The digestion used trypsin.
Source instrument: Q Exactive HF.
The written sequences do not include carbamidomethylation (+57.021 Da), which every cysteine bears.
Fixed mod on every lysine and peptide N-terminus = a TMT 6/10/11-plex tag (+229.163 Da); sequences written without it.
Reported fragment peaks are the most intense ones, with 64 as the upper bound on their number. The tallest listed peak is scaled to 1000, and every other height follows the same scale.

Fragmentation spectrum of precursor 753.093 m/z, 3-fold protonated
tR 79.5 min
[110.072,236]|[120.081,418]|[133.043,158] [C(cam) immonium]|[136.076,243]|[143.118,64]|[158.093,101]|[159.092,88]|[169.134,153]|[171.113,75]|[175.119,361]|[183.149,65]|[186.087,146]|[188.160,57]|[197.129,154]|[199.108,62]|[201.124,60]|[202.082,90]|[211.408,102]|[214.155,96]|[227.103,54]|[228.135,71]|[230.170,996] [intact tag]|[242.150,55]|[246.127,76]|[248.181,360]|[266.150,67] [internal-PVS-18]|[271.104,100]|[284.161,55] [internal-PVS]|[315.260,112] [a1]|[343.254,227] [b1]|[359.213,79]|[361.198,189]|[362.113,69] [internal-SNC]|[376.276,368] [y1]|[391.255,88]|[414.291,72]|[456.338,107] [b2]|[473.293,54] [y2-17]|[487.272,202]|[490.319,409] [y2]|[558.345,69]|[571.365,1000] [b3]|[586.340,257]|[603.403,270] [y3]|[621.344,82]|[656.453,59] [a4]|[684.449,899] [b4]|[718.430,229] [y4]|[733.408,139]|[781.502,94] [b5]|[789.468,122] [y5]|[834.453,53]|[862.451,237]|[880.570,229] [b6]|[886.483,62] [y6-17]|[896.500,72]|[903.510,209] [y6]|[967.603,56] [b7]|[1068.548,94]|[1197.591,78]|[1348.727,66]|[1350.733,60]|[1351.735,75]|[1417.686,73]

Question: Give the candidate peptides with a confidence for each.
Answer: LIDIPVSNCINADINK (confidence 0.99)

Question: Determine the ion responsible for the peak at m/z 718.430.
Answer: The peak at m/z 718.430 comes from y4, that is, the last 4 residues (DINK), charge 1+.

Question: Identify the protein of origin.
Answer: Glucose-1-phosphate adenylyltransferase (glgC, Q31QN4), residues 37 to 52.

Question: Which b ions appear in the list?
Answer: b1, b2, b3, b4, b5, b6 and b7.

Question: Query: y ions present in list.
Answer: y1, y2, y3, y4, y5 and y6.